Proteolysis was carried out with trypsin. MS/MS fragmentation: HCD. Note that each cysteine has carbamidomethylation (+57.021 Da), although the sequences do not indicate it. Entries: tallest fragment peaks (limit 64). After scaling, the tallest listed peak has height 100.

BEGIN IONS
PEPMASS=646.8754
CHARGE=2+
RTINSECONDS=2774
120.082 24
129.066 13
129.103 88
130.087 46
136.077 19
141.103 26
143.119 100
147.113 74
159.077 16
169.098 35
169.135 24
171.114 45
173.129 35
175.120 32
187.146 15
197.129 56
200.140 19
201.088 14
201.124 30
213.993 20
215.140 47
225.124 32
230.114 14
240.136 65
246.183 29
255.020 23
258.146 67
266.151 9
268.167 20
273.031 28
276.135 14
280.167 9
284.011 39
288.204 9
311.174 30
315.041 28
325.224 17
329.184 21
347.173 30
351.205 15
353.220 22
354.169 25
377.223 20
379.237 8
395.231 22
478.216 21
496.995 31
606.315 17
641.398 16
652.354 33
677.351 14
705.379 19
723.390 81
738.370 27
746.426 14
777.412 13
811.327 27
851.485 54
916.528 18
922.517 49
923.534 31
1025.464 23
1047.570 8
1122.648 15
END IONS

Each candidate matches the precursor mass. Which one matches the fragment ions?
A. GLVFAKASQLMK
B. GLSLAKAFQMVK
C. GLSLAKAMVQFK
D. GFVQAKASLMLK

Answer: B
b and y ions matched: 3 for A, 13 for B, 9 for C and 1 for D.

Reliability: 99%
Ions assigned: 120.08 F immonium, 129.10 y1-H2O+, 130.09 y1-NH3+, 143.12 a2+, 147.11 y1+, 171.11 b2+, 173.13 internal-LS-CO, 200.14 internal-AK, 201.12 internal-LS, 240.14 b3-H2O+, 246.18 y2+, 258.15 b3+, 276.14 internal-FQ, 347.17 internal-AFQ, 353.22 b4-H2O+, 377.22 y3+, 478.22 internal-AFQM, 641.40 b7+, 652.35 y5+, 723.39 y6+, 851.49 y7+, 916.53 b9+, 922.52 y8+, 1047.57 b10+, 1122.65 y10+